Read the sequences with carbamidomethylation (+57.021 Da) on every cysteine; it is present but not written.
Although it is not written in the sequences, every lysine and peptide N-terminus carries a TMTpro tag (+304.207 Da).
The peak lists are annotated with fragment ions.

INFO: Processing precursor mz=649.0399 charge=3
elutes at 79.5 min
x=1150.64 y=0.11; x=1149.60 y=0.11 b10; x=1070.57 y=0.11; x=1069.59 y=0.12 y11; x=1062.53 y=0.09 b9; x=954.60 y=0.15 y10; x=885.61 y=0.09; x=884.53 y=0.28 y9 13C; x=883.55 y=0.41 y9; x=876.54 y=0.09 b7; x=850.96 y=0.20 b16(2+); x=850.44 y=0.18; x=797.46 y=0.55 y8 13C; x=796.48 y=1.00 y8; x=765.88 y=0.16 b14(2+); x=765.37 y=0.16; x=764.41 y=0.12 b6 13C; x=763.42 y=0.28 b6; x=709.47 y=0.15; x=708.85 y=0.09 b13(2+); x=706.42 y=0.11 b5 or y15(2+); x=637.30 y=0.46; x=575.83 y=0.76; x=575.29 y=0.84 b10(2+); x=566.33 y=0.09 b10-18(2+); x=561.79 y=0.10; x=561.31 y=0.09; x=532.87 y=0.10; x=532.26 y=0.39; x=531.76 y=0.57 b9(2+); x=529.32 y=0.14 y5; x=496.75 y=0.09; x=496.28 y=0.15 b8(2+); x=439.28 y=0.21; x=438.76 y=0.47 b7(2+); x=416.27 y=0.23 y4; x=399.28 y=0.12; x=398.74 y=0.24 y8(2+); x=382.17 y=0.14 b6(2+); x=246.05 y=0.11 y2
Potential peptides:
  GATTAGLDASPGLLGIAR - 0.99
Theoretical neutral mass: 1944.0965 Da
Error: +0.7 ppm
Intensity explained: 68%
Cleavages seen: 8 of 17
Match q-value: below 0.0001
Source protein: Methyltransferase (KY5_6657, A0A291QJQ8)
Taxon: Streptomyces formicae
Observed mass: 1944.098 Da

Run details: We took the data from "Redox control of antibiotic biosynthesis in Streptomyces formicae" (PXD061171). Material from Streptomyces formicae was analysed. Experimental condition: material: whole-cell biomass; medium: SFM agar; time: 5 days growth. Enzymatic digestion was performed using trypsin. Note that the data were acquired on Orbitrap Eclipse with CID fragmentation. Fragment masses are of low resolution, good to about 0.5 m/z.